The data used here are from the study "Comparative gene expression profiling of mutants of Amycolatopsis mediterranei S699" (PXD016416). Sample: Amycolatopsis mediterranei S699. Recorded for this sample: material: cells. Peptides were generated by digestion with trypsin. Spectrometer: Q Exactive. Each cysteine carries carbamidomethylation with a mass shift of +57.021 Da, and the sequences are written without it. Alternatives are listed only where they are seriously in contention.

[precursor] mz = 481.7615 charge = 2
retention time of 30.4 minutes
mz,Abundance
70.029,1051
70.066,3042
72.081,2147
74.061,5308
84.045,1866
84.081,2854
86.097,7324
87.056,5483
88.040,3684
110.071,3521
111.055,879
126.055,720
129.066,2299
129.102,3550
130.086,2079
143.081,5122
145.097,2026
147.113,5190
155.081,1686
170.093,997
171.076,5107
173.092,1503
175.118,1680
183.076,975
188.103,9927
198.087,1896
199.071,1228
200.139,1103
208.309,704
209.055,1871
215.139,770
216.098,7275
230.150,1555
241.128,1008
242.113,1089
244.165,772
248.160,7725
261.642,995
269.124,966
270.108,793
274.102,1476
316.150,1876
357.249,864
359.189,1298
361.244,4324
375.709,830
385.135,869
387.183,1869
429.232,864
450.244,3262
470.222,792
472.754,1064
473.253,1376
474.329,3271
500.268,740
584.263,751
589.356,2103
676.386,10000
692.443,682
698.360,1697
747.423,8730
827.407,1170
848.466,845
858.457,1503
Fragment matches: y1+ +K (147.113); y2+ +T (248.160); y3+ +L (361.244); y4+ +I (474.329); y5+ +D (589.356); y6+ +S (676.386); y7+ +A (747.423); y8+ +T (848.466); b2+ +NT (216.098); y1-H2O+ (129.102); y1-NH3+ (130.086); y2-H2O+ (230.150); b2-H2O+ (198.087); b2-NH3+ (199.071); b3-H2O+ (269.124); b3-NH3+ (270.108); b6-H2O+ (584.263); a1+ (87.056); a2+ (188.103); precursor-H2O++ (472.754); internal TA-CO (145.097); internal TA-H2O (155.081); internal TA (173.092); internal LT (215.139); internal ASD (274.102); internal SDI (316.150); internal SDIL (429.232); imm(T) (74.061); imm(K-NH3) (84.081); imm(L/I) (86.097); imm(D) (88.040)
Best hit: NTASDILTK (prob. 99%)
Modifications: none | Molecular formula: C40H71N11O16 | Calculated monoisotopic mass: 961.5080 Da | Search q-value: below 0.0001 | Taxon: Amycolatopsis mediterranei